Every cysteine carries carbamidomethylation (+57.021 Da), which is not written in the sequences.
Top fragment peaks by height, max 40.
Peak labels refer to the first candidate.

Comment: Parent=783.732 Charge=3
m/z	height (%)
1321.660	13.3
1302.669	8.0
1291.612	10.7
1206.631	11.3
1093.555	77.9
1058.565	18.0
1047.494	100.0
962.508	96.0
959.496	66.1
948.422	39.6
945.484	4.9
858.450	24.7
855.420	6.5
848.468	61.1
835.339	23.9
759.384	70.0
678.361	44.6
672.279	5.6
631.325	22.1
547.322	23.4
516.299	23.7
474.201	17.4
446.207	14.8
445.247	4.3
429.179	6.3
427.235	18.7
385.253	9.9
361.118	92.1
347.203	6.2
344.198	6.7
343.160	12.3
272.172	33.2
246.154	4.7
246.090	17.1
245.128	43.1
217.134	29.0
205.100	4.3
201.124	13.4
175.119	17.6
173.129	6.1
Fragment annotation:
y1 +R 175.119
y2 +P 272.172
y3 +L 385.253
y4 +M 516.299
y5 +D 631.325
y6 +Q 759.384
y7 +V 858.450
y8 +T 959.496
y9 +V 1058.565
b6 672.279
b7 +Y 835.339
b8 +I 948.422
b9 +V 1047.494
b11 +PF 1291.612
a2 205.100
internal VT-CO 173.129
internal VT 201.124
internal PF-CO 217.134
internal PF 245.128
internal VQD 343.160
internal VPF 344.198
internal PFVT 445.247
internal VQDM 474.201
Peptide candidates: {"TMTSNHYIVPFVTVQDMLPR": "99%"}
Mods: none | Theoretical neutral mass: 2348.1657 Da | Cleavages seen: 13 of 19 | Protein match: NTP pyrophosphohydrolase (NVIE_025820, A0A060HUW1) | Location: 155-174 | Order not fixed by the main ion series: T1-H6, P10-F11

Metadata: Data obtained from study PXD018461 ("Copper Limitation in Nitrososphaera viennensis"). The biological source of the sample is Nitrososphaera viennensis EN76. Conditions of this sample: strain: EN76; material: cells; treatment: copper limitation (TETA chelator); time: 13 days; extract: TRIzol protein extract. Digest: trypsin. Data were collected on Q Exactive Plus. Fragment peaks have been charge-reduced to 1+ wherever their charge could be determined.